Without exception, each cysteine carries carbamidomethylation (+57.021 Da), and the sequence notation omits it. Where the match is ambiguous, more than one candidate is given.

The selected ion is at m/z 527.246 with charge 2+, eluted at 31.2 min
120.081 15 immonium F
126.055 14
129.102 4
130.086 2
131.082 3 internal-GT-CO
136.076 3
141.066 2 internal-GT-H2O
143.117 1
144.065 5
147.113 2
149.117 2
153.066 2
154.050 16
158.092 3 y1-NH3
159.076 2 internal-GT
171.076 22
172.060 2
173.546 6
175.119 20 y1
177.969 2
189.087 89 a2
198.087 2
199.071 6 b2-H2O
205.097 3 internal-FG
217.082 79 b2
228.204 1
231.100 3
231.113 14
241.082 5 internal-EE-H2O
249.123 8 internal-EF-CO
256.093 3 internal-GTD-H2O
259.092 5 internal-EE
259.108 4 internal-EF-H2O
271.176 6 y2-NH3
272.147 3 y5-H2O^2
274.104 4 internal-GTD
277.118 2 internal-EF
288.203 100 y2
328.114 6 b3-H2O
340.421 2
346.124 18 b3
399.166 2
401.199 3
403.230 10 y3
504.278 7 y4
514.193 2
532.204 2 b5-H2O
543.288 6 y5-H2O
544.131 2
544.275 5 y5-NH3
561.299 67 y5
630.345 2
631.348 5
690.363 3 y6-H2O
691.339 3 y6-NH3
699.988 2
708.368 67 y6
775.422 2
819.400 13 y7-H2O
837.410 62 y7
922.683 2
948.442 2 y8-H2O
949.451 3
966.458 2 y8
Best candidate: SEEFGTDLR
ID confidence: high
Modifications: none
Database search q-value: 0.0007
Order not fixed by the main ion series: none

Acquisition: Protein cleavage by trypsin. The spectra were recorded on Orbitrap Fusion.